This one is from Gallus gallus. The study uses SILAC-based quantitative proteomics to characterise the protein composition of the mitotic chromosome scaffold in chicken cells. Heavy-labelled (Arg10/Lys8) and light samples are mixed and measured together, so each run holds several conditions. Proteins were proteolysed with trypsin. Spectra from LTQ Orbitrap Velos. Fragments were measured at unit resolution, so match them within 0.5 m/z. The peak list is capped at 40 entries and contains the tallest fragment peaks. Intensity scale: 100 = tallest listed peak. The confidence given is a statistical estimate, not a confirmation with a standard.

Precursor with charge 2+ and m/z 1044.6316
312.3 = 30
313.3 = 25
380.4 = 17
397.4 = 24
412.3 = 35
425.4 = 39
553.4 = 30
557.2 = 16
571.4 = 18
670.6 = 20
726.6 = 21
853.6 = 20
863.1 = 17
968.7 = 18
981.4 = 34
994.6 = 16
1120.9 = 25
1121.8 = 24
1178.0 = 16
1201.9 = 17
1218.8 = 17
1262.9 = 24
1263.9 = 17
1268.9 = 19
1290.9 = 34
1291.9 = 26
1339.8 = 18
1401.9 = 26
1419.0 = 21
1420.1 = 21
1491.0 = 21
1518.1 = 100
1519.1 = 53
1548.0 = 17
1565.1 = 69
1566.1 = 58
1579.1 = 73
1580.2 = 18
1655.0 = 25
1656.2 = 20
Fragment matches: b14+ (1518.1), y14+ (1565.1), y14+ 13C (1566.1), b14+ 13C (1519.1), b4+ (425.4), b12+ (1290.9), b3+ (312.3), y5-H2O+ (553.4), b13-NH3+ (1401.9), b12+ 13C (1291.9), b10+ (1120.9), b15+ (1655.0), a12+ (1262.9), a4+ (397.4), b13+ (1419.0), b13+ 13C (1420.1), y6+ (670.6), b15+ 13C (1656.2), y5+ (571.4), y9+ (968.7), y14-NH3+ (1548.0), b11+ (1178.0)
Candidate: VLVLVPTRELGIQVHSVTK
Chance of being right: 0.99
Alternatives: -
Elemental formula: C95H166N26O26
Calculated monoisotopic mass: 2087.2467 Da
Precursor mass error: +1.0 ppm
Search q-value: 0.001
Precursor neutral mass: 2087.249 Da
Order taken from the database: V1-V3, P6-L10, S16-K19